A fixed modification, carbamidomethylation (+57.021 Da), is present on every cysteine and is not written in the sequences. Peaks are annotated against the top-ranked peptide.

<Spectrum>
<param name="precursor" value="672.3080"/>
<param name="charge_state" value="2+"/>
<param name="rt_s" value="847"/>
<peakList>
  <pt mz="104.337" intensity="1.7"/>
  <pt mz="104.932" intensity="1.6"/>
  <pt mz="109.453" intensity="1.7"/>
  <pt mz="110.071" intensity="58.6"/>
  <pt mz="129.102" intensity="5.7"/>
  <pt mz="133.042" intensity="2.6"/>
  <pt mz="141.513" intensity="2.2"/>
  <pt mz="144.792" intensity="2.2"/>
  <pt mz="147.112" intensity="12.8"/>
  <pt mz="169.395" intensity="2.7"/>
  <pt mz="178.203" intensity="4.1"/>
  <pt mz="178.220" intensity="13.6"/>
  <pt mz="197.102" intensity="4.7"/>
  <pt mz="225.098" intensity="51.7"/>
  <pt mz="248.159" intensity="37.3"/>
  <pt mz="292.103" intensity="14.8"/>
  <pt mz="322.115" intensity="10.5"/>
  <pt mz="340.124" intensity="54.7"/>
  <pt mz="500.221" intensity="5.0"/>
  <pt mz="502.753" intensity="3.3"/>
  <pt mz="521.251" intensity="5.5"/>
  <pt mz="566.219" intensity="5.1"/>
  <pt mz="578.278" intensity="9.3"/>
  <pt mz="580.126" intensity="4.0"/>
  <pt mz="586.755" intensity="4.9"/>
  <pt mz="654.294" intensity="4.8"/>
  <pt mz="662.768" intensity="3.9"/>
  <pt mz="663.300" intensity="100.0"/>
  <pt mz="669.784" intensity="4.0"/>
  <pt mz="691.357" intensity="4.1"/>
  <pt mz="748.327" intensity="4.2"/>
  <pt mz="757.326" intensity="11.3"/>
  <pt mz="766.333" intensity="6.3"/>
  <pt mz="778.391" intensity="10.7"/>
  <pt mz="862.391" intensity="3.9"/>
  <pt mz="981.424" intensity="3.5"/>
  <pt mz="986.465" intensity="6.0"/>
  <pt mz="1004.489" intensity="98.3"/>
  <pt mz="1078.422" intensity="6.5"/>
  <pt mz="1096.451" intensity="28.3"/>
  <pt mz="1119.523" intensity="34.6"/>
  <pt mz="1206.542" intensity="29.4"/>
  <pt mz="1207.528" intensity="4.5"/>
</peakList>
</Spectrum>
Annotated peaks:
- 110.071: H immonium
- 129.102: y1-H2O+
- 147.112: y1+
- 197.102: a2+
- 225.098: b2+
- 248.159: y2+
- 322.115: b3-H2O+
- 340.124: b3+
- 502.753: y10++
- 521.251: y5+
- 566.219: b5+
- 578.278: y6+
- 663.300: prec-H2O++
- 691.357: y7+
- 748.327: b7-H2O+
- 766.333: b7+
- 778.391: y8+
- 981.424: b10+
- 986.465: y10-H2O+
- 1004.489: y10+
- 1096.451: b11+
- 1119.523: y11+
- 1206.542: y12+
- 1207.528: y12+ isotope
Peptide matches:
#1 HSDPESLGGTDTK - high, 99%
Formula: C54H86N16O24
Precursor error: +1.0 ppm
Specificity: one end was not made by the enzyme

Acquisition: Fragmentation by HCD; spectra measured on Orbitrap Fusion ETD. The peptides are synthetic standards.